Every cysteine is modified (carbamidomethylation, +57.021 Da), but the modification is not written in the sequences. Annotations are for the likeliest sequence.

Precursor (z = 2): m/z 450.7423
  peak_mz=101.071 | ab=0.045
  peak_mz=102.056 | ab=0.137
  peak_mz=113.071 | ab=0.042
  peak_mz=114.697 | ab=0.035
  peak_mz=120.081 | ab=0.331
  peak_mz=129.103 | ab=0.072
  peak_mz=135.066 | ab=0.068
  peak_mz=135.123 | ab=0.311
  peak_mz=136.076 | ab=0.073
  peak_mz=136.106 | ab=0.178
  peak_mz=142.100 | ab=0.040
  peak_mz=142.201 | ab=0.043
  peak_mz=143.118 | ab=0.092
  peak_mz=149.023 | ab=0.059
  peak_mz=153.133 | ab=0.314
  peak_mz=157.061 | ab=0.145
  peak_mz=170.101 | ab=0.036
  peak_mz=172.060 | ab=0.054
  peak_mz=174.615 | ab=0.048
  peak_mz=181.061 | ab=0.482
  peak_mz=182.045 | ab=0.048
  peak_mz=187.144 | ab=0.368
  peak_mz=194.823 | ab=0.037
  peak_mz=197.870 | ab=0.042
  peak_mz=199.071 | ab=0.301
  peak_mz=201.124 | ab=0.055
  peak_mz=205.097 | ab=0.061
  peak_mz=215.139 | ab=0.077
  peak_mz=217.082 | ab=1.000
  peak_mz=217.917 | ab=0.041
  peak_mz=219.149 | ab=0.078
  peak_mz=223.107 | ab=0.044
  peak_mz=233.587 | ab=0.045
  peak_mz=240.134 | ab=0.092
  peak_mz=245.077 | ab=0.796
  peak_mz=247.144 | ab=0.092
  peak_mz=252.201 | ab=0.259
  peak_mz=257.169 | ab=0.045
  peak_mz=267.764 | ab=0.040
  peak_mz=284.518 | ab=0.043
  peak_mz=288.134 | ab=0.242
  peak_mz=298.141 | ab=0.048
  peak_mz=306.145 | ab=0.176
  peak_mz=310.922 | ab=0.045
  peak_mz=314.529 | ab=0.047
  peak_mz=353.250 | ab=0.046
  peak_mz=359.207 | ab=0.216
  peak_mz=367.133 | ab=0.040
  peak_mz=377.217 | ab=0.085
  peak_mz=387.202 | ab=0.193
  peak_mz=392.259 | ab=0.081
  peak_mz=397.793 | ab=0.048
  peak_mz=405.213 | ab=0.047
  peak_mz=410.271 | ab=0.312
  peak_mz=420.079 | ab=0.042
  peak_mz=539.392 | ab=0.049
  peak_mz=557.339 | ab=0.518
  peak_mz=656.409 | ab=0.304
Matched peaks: 217.082 [a2+]; 245.077 [b2+]; 557.339 [y5+]; 120.081 [imm F]; 153.133 [y1+]; 410.271 [y4+]; 135.123 [y1-H2O+]; 656.409 [y6+]; 252.201 [y2+]; 288.134 [int(FGT-H2O)]; 136.106 [y1-NH3+]; 306.145 [int(FGT)]; 102.056 [imm E]; 247.144 [int(VF)]; 392.259 [y4-H2O+]; 219.149 [int(VF-CO)]; 205.097 [int(FG)]; 201.124 [int(TV)]; 405.213 [int(VFGT)]; 353.250 [y3+]
Suggested sequence: DEVFGTVK(+6)
Assignment confidence: firm, 99%
Other possibilities: none
Modifications: a heavy SILAC label on K8
Molecular formula: C34[13C]6H63N9O14
Mass error: +0.5 ppm
Explained intensity: 61%
Cleavages seen: 6 of 7

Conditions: The sample comes from Mus musculus. Conditions of this sample: treatment: germ-free. Digestion protease: trypsin. The data were collected using HCD fragmentation.